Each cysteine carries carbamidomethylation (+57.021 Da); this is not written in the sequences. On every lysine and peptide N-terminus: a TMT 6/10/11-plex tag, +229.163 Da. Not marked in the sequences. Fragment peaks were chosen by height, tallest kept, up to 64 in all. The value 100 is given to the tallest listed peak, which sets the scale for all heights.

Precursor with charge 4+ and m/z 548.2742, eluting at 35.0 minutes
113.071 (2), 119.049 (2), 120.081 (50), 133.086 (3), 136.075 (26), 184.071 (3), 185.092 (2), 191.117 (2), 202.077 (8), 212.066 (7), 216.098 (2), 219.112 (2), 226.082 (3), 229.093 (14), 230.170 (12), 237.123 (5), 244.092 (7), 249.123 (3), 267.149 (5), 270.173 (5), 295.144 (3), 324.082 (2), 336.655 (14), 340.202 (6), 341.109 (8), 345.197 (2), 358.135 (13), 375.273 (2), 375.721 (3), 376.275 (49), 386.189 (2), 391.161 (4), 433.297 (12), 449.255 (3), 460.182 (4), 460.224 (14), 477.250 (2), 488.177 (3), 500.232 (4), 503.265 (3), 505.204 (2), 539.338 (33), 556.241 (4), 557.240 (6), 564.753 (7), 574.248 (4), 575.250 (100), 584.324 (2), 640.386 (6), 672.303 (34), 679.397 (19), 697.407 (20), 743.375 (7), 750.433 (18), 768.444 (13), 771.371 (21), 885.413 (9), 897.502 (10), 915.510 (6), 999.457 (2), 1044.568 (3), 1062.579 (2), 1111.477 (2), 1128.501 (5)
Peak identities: 120.081 -> imm. F, 136.075 -> imm. Y, 191.117 -> internal-FA-CO, 216.098 -> internal-NE-CO, 219.112 -> internal-FA, 226.082 -> internal-NE-H2O, 229.093 -> internal-NN, 230.170 -> tag ion, 244.092 -> internal-NE, 267.149 -> internal-FF-CO, 270.173 -> y2^2+, 295.144 -> internal-FF, 340.202 -> y4-H2O^2+, 345.197 -> b1, 358.135 -> internal-NNE, 375.721 -> y5-H2O^2+, 376.275 -> y1, 391.161 -> internal-NEF, 449.255 -> y6-H2O^2+, 460.224 -> b2, 505.204 -> internal-NNEF, 539.338 -> y2, 557.240 -> b3-H2O, 575.250 -> b3, 640.386 -> y3, 672.303 -> b4, 679.397 -> y4-H2O, 697.407 -> y4, 743.375 -> a5, 750.433 -> y5-H2O, 768.444 -> y5, 771.371 -> b5, 885.413 -> b6, 897.502 -> y6-H2O, 915.510 -> y6, 999.457 -> b7, 1044.568 -> y7-H2O, 1062.579 -> y7, 1111.477 -> b8-NH3, 1128.501 -> b8
Candidate peptides: {"DDDPVNNEFFAGTYK": "99%"}
Modified residues: only the fixed ones | Chemical formula: C93[13C]8H146N20[15N]2O32 | Calculated mass: 2189.0683 Da | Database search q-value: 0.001 | Source protein: Lipoprotein (EU348_17475, A0A411DR75) | Measured neutral mass: 2189.068 Da | Order not shown by the fragments: none

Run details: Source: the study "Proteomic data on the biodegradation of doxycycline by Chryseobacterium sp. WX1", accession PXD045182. This one is from Chryseobacterium sp. P567. Sample conditions: strain: WX1; material: cells; time: 24 h; medium: doxycycline degradation medium. The digesting enzyme was trypsin. The fragmentation method was HCD, and the measurements were made on Orbitrap Exploris 480.